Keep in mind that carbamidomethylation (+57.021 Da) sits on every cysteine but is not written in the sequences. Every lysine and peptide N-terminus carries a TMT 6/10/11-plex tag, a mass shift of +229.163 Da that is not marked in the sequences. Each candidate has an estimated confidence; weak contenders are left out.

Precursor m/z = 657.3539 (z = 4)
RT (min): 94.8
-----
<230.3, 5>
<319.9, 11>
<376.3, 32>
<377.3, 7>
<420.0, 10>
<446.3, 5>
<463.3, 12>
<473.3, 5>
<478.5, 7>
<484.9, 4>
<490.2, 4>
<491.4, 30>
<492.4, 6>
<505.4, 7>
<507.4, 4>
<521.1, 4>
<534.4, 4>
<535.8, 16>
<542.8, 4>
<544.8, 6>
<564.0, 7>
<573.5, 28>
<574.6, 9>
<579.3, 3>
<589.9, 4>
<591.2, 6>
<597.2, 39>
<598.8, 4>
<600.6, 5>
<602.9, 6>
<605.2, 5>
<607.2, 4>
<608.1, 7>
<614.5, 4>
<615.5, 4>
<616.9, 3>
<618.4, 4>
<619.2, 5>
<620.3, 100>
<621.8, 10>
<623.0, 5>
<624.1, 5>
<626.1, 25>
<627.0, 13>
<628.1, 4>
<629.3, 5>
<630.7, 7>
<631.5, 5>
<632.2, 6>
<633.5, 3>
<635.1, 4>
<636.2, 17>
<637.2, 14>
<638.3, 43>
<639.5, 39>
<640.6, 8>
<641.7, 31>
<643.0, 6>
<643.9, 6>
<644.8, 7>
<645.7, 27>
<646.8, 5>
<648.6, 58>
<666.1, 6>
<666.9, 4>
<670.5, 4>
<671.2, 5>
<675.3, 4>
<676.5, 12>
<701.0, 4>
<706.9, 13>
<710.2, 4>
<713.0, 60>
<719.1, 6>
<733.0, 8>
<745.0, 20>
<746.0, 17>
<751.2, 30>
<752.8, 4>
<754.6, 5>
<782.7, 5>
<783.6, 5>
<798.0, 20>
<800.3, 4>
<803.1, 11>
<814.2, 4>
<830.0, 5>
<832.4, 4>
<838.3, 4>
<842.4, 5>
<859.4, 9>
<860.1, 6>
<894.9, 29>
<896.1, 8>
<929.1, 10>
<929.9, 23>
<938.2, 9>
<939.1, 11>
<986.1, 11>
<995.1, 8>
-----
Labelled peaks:
376.3 → y1 +K
491.4 → y2 +D
638.3 → y3 +M[+15.9949]
319.9 → y3++
420.0 → y5++ +SL
803.1 → b9++
535.8 → b9+++
859.4 → b10++ +L
894.9 → b11++ +A
597.2 → b11+++
626.1 → b12+++ +S
713.0 → b14+++ +LM[+15.9949]
986.1 → b13-H2O++
573.5 → b5++ or b10+++
751.2 → y4 or b15+++
377.3 → y1 isotope
492.4 → y2 isotope
Assignment: EKEHYCLADLASLM[+15.9949]DK (confidence 0.98)
Formula: C106[13C]12H191N24[15N]3O35S2; Mass error: +4.3 ppm; Bonds covered: 7 of 15; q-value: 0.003; Protein: Small ribosomal subunit protein mS27 (MRPS27, Q92552); Observed mass: 2625.386 Da; Residues the ladder does not order: E1-D9

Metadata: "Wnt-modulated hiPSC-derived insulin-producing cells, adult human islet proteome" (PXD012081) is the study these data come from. Material from Homo sapiens was analysed. The digestion used trypsin. Instrument and fragmentation method: Orbitrap Fusion, CID. Fragment m/z values are accurate only to about 0.5.